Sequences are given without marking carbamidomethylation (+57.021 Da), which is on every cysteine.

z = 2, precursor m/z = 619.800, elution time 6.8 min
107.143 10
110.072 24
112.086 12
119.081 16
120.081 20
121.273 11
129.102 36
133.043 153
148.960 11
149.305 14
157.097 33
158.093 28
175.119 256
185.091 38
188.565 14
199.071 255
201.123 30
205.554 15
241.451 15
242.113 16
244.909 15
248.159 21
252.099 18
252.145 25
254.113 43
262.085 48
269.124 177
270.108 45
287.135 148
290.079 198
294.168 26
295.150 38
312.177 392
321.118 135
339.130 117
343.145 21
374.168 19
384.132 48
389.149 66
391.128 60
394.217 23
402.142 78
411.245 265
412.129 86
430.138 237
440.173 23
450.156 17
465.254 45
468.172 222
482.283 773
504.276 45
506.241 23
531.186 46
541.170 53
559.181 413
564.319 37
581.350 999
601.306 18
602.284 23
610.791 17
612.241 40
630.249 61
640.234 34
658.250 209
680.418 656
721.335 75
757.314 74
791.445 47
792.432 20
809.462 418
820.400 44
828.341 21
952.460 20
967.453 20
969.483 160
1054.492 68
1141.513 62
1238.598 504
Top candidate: [-17.0265]-QGTCEVVAVHR - 99%
Molecular formula: C51H83N17O17S
Intensity explained: 77%
Bond coverage: 8 of 10
Neutral mass: 1237.585 Da
Stretches of unproven order: Q1-T3
Explained peaks: y(1) (175.119) | y(2) (312.177) | y(3) (411.245) | y(4) (482.283) | y(5) (581.350) | y(6) (680.418) | y(7) (809.462) | y(8) (969.483) | b(3) (270.108) | b(4) (430.138) | b(5) (559.181) | b(6) (658.250) | b(7) (757.314) | y(1)-17 (158.093) | y(2)-18 (294.168) | y(2)-17 (295.150) | y(3)-17 (394.217) | y(4)-17 (465.254) | y(5)-17 (564.319) | y(7)-18 (791.445) | y(7)-17 (792.432) | y(8)-17 (952.460) | b(3)-18 (252.099) | b(4)-18 (412.129) | b(5)-18 (541.170) | b(6)-18 (640.234) | a(3) (242.113) | a(4) (402.142) | a(5) (531.186) | a(6) (630.249) | p-18(2+) (610.791) | p (1238.598) | int. TC (262.085) | int. CE (290.079) | int. CEV (389.149) | int. TCE (391.128) | imm(H) (110.072) | imm(R-17) (112.086) | imm(C(cam)) (133.043)

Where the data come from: The protease used was trypsin. Spectra were acquired on Orbitrap Fusion Lumos.